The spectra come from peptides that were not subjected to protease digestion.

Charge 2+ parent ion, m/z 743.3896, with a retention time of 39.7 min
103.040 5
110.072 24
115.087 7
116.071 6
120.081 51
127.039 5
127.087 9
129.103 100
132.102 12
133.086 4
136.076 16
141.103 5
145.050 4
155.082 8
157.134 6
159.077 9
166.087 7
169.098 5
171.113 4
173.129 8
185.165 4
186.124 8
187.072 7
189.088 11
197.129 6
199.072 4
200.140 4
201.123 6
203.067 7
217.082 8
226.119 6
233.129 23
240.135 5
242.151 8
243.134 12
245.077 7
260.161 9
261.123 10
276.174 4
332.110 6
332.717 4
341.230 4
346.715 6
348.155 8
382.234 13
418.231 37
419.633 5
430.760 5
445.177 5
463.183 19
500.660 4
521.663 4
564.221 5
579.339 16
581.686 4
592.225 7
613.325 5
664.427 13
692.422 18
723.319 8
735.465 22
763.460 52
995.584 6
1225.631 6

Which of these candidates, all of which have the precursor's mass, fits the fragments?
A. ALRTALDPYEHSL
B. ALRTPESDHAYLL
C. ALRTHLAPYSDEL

C = ALRTHLAPYSDEL.

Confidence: 99%
Labelled peaks:
110.07  imm(H)
132.10  y1
136.08  imm(Y)
157.13  a2
243.13  y2-H2O
332.11  SDE internal
341.23  b3
346.72  b6 2+
348.16  PYS internal
382.23  b7 2+
430.76  b8 2+
463.18  PYSD internal
579.34  b5
592.23  PYSDE internal
613.33  b11 2+
664.43  a6
692.42  b6
723.32  y6
735.47  a7
763.46  b7
1225.63  b11